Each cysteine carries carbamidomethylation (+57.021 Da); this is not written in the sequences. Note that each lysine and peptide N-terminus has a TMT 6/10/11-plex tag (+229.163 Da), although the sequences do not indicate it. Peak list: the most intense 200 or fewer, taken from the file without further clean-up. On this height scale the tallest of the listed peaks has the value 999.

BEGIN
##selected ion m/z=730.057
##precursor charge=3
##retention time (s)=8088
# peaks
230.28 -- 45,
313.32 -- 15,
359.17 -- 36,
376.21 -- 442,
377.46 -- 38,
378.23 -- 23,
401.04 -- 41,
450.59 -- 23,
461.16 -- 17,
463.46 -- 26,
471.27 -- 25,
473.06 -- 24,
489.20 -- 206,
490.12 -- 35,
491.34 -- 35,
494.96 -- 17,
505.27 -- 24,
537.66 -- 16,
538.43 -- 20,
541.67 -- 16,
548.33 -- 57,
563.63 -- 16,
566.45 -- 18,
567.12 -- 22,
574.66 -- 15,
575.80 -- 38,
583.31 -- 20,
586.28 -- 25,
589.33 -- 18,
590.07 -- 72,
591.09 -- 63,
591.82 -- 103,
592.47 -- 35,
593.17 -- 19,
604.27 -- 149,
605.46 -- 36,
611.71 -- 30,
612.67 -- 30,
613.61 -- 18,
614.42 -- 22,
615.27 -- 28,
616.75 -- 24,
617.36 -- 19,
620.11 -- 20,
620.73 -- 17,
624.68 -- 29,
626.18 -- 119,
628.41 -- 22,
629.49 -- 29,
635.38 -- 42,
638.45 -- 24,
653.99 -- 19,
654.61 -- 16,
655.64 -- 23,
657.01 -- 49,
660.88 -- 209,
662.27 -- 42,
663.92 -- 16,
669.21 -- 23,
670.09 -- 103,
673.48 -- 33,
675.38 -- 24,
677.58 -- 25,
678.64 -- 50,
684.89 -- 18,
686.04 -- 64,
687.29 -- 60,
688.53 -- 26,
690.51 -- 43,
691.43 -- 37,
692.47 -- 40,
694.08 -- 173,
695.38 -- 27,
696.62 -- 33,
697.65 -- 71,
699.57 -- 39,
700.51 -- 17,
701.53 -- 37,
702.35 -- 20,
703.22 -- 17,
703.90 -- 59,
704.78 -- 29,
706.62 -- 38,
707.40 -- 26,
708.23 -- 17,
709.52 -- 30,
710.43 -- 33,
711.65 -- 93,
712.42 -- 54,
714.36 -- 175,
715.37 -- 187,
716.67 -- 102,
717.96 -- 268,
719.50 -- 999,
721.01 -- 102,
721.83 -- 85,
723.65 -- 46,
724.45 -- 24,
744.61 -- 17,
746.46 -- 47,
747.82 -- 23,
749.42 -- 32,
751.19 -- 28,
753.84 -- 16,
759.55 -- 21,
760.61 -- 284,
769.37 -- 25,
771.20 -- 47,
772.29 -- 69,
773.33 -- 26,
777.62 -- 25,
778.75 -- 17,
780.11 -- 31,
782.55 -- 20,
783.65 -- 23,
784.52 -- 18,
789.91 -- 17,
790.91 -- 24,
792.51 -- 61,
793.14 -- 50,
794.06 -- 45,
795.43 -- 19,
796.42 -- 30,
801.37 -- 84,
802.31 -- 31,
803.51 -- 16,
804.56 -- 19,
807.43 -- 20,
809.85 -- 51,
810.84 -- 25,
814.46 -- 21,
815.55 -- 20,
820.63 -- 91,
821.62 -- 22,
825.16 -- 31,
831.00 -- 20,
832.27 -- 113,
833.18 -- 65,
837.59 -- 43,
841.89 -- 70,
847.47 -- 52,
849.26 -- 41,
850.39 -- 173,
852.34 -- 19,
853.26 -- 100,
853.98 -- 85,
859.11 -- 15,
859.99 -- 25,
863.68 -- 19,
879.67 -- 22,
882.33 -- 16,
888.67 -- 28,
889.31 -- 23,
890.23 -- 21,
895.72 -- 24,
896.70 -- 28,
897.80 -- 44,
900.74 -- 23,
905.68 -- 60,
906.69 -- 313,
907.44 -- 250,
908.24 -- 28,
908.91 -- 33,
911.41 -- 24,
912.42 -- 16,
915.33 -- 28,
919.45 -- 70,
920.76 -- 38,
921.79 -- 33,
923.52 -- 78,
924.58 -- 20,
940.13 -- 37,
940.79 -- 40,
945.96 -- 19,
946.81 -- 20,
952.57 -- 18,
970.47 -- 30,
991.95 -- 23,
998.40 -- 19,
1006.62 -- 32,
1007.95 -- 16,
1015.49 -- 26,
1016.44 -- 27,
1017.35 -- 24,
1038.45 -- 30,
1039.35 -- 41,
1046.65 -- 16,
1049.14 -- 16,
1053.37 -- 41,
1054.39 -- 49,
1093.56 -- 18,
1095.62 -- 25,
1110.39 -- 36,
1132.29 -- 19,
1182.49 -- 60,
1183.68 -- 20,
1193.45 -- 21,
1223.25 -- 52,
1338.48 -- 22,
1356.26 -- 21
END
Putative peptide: NFVAVYDGSSSVEDLK - confident
Modifications: only the fixed ones
Calculated mass: 2187.1465 Da
Intensity explained: 31%
Bonds covered: 8 of 15
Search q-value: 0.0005
Stretches of unproven order: N1-V5, Y6-D7, G8-S9, V12-E13
Annotation: y1 (376.21) | y2 (489.20) | y3 (604.27) | y5 (832.27) | y6 (919.45) | b5 (760.61) | b7 (1038.45) | b9 (1182.49) | b9++ (591.82) | b14++ (850.39) | b15++ (906.69) | b10-H2O++ (626.18) | b12-H2O++ (719.50) | y2 isotope (490.12) | y3 isotope (605.46) | y5 isotope (833.18) | b9 isotope (1183.68)

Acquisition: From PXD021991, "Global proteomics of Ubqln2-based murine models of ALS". The study's record names Homo sapiens and Mus musculus. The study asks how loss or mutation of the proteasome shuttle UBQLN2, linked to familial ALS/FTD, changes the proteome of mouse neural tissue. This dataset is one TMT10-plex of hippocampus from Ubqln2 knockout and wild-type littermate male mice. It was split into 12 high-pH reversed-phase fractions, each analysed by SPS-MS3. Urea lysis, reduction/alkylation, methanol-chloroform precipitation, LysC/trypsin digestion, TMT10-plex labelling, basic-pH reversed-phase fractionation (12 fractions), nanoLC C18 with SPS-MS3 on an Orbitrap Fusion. The sample: material: hippocampus; tmt channels: Ubqln2 knockout and wild type littermates mixed; method: TMT10-plex SPS-MS3, Orbitrap Fusion; fraction: 7. Digest: trypsin. The data were collected using CID fragmentation. Fragment tolerance: 0.5 m/z.